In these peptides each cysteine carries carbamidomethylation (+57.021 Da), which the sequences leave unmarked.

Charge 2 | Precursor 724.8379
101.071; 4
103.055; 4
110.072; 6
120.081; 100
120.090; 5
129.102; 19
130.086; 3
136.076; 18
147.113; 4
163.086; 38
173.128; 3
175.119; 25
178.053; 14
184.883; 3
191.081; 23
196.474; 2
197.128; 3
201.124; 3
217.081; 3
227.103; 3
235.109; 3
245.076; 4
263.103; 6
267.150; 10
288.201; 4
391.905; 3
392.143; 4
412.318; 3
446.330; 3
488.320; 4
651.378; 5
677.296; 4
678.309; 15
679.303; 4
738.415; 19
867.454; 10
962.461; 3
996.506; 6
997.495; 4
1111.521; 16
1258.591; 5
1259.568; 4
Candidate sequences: {"(+43.01)-FFDEESYSLLR": "high, 99%"}
Mods: carbamylation on the N-terminus
Calculated monoisotopic mass: 1447.6620 Da
Error: -0.5 ppm
Protein: Translocon-associated protein subunit delta (SSR4, P51571)
Position in protein: 106-116
Species: Homo sapiens
Precursor neutral mass: 1447.661 Da
Marked peaks: 175.119 [y1], 288.201 [y2], 488.320 [y4], 651.378 [y5], 738.415 [y6], 867.454 [y7], 996.506 [y8], 1111.521 [y9], 1258.591 [y10], 191.081 [b1], 163.086 [a1], 173.128 [internal-SL-CO], 201.124 [internal-SL], 217.081 [internal-ES], 235.109 [internal-FD-CO], 245.076 [internal-DE], 263.103 [internal-FD], 392.143 [internal-FDE], 120.081 [Imm-F], 136.076 [Imm-Y]

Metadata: The sample analysed here came from Homo sapiens. Sample conditions: material: colon tissue; method: LC-MS/MS, Q Exactive HF. The digestion used trypsin. Fragmentation | HCD.